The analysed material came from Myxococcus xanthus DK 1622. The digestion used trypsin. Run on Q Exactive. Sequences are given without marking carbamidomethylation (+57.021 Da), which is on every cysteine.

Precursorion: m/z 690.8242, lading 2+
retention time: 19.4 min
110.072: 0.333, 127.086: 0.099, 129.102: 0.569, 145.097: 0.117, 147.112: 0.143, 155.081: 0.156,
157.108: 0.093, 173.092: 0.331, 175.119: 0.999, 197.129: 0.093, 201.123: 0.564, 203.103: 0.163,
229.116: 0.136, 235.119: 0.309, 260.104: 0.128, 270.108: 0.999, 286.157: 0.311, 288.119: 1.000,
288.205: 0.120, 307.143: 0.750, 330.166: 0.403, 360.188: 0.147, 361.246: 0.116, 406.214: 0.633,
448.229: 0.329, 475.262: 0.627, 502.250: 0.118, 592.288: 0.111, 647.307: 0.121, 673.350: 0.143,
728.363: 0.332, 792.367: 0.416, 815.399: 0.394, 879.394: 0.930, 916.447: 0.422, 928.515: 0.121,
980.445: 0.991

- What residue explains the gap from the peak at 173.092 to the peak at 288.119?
  The two peaks differ by 115.027; this matches aspartate (D), residue mass 115.027.

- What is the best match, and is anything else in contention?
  {"ATDLTSGNM[+15.9949]EAVR": 0.99}

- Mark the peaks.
  y1+ 175.119
y7+ 792.367
y8+ 879.394
y9+ 980.445
b2+ 173.092
b3+ 288.119
b5+ 502.250
y1-H2O+ 157.108
y7-CH4SO+ 728.363
y8-CH4SO+ 815.399
y9-CH4SO+ 916.447
b2-H2O+ 155.081
b3-H2O+ 270.108
a2+ 145.097
int(DL-CO) 201.123
int(DL) 229.116
int(TDL) 330.166

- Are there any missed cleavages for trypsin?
  None.

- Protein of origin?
  DnaK family protein (MXAN_7025, Q1CWT5), residues 487 to 499.

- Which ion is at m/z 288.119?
  The annotation at m/z 288.119 is b3+, which stands for the first 3 residues (ATD), charge 1+.

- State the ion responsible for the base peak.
  The annotation at m/z 288.119 is b3+, which stands for the first 3 residues (ATD), charge 1+.